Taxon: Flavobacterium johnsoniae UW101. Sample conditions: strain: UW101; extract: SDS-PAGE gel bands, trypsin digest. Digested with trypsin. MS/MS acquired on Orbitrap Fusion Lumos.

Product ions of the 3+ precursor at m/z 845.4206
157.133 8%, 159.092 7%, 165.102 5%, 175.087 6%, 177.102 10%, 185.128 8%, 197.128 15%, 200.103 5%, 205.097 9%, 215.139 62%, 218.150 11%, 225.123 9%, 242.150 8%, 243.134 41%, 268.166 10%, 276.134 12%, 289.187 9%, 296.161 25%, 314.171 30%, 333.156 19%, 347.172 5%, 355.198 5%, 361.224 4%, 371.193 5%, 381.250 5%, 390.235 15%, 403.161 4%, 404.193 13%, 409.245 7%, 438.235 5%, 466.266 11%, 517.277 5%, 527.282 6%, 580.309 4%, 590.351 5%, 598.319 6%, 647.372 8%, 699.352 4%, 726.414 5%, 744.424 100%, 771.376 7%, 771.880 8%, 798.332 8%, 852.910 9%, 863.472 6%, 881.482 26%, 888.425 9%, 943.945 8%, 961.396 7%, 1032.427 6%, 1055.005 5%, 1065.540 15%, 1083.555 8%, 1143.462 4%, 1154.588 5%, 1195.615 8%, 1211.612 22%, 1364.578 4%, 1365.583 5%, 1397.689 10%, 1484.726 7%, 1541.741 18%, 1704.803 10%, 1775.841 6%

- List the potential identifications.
  EIALGFQAYGSWGAW[Oxidation]HPGSITAAK
ID confidence: very likely

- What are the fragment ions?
  y2 = 218.150 | y3 = 289.187 | y4 = 390.235 | y6 = 590.351 | y7 = 647.372 | y8 = 744.424 | y9 = 881.482 | y10 = 1083.555 | y11 = 1154.588 | y12 = 1211.612 | y13 = 1397.689 | y13++ = 699.352 | y14 = 1484.726 | y15 = 1541.741 | y15++ = 771.376 | y16 = 1704.803 | y16++ = 852.910 | y17 = 1775.841 | y17++ = 888.425 | b2 = 243.134 | b3 = 314.171 | y8-H2O = 726.414 | y9-H2O = 863.472 | y10-H2O = 1065.540 | y18-NH3++ = 943.945 | b2-H2O = 225.123 | b3-H2O = 296.161 | b4-H2O = 409.245 | b5-H2O = 466.266 | a2 = 215.139 | internal IA-CO = 157.133 | internal GF-CO = 177.102 | internal IA = 185.128 | internal QA = 200.103 | internal GF = 205.097 | internal ALG = 242.150 | internal FQ = 276.134 | internal GFQ = 333.156 | internal FQA = 347.172 | internal PGSI = 355.198 | internal GFQA = 404.193 | internal PGSITA = 527.282 | Imm-W = 159.092 | y15++ isotope = 771.880

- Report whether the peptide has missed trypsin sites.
  No site was missed.

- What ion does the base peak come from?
  The ion y8 gives the peak at m/z 744.424; it corresponds to the last 8 residues (PGSITAAK), charge 1+.

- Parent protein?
  PKD domain containing protein (Fjoh_1410, A5FK25), residues 315 to 338.

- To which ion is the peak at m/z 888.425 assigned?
  It is y17++ at m/z 888.425: the last 17 residues (AYGSWGAWHPGSITAAK), charge 2+.